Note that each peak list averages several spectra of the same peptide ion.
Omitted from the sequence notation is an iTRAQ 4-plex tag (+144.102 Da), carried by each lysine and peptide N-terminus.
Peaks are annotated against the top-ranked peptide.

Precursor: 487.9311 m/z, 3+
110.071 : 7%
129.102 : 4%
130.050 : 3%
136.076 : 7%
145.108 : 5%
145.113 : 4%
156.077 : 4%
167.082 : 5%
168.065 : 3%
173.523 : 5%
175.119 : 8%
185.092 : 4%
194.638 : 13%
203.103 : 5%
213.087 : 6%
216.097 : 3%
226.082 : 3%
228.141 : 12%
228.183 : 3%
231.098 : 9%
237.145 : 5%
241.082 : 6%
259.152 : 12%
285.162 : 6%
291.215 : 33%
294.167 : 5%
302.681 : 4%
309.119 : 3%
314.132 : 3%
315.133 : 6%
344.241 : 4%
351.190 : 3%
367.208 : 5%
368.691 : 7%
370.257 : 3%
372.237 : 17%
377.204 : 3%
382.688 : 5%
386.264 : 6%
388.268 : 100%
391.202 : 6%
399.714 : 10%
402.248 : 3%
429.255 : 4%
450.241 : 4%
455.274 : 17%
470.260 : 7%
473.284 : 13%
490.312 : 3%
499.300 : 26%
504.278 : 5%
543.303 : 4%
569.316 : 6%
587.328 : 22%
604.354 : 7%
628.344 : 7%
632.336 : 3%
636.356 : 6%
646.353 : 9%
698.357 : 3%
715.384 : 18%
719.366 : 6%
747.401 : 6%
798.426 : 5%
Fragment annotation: 291.22 y1, 388.27 y2, 194.64 y2++, 646.35 y4, 747.40 y5, 259.15 b1, 372.24 b2, 473.28 b3, 587.33 b4, 715.38 b5, 370.26 y2-H2O, 499.30 y3-H2O, 628.34 y4-H2O, 455.27 b3-H2O, 569.32 b4-H2O, 698.36 b5-NH3, 798.43 b6-H2O, 344.24 a2, 203.10 int TE-CO, 213.09 int TE-H2O, 216.10 int TN, 231.10 int TE, 145.11 tag ion
Hits:
1. NLTNQTEEPK, probability 99%
Molecular formula: C56[13C]6H104N16[15N]2O22; Share of listed intensity explained: 62%; Residues the ladder does not order: none

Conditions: Sampled organism(s): Plasmodium falciparum. Fragmentation method: HCD.